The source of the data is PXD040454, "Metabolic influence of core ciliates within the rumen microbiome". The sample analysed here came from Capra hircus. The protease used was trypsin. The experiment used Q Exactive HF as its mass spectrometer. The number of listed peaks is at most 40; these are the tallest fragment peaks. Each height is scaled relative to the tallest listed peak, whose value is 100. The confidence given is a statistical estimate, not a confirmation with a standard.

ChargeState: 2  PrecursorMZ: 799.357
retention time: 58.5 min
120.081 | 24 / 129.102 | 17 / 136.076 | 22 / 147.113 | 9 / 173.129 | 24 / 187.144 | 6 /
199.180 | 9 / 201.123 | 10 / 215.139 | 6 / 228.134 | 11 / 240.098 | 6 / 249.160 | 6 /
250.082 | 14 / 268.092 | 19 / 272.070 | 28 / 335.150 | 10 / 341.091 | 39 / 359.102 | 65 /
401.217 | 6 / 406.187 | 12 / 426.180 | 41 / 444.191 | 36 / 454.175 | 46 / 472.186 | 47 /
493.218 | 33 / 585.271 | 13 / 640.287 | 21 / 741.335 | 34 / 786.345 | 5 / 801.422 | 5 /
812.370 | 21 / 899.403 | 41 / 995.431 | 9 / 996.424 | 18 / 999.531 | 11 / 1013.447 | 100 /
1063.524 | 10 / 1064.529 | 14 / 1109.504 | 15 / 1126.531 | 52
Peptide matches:
1. [Gln->pyro-Glu]-QC[Carbamidomethyl]SIINSATFSAC[Carbamidomethyl]R 0.99
Modifications: cyclisation to pyroglutamate on the N-terminus, carbamidomethylation on C2 and carbamidomethylation on C13
Molecular formula: C65H104N20O23S2
Monoisotopic mass: 1596.7025 Da
Share of listed intensity explained: 78%
Backbone bonds with an ion: 11 of 13
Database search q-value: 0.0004
Precursor neutral mass: 1596.699 Da
Marked peaks: 120.081 is imm F; 173.129 is int. SI-CO; 201.123 is int. SI; 228.134 is int. IN; 272.070 is b2; 335.150 is y2; 341.091 is b3-H2O; 359.102 is b3; 406.187 is y3; 444.191 is a4; 454.175 is b4-H2O; 472.186 is b4; 493.218 is y4; 585.271 is b5; 640.287 is y5; 741.335 is y6; 786.345 is b7; 812.370 is y7; 899.403 is y8; 995.431 is y9-H2O; 996.424 is y9-NH3; 1013.447 is y9; 1109.504 is y10-NH3; 1126.531 is y10